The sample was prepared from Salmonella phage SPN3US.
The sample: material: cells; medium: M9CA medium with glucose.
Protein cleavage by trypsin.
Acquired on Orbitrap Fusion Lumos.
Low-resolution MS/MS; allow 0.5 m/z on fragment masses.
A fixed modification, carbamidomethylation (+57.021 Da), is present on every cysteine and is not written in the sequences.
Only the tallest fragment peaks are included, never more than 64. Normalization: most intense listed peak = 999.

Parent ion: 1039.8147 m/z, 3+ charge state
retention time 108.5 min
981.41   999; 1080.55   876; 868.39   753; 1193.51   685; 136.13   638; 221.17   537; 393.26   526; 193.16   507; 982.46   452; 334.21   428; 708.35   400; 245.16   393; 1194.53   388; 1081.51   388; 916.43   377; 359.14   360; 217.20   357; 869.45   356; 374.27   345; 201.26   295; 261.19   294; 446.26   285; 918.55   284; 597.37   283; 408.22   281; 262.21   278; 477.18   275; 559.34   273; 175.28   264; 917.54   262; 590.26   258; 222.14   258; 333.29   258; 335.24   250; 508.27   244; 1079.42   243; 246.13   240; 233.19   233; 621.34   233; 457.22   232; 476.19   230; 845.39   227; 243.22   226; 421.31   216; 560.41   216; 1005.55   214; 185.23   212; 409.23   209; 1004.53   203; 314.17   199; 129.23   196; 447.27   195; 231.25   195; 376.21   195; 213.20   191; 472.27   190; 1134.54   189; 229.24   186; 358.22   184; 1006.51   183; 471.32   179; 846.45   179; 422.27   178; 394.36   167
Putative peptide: YTEAQHDAYNPFETEQLVICSLDFAR
ID confidence: 0.99
Alternative assignments: none found
Mods: only the fixed ones; Chemical formula: C138H201N35O46S; Calculated monoisotopic mass: 3116.4186 Da; Intensity explained: 43%; Bond coverage: 12 of 25; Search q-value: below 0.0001; Residues whose order the peaks leave open: Y1-D7, P11-L17, A25-R26
Peaks accounted for:
136.13 → immonium Y
246.13 → y2
376.21 → y3-17 or b3-18
393.26 → y3
394.36 → y3 13C
508.27 → y4
597.37 → b10^2 or y10^2
621.34 → y5
708.35 → y6
845.39 → b7
868.39 → y7
869.45 → y7 13C
916.43 → b8
917.54 → b8 13C
981.41 → y8
982.46 → y8 13C
1079.42 → b9
1080.55 → y9
1081.51 → y9 13C
1193.51 → b10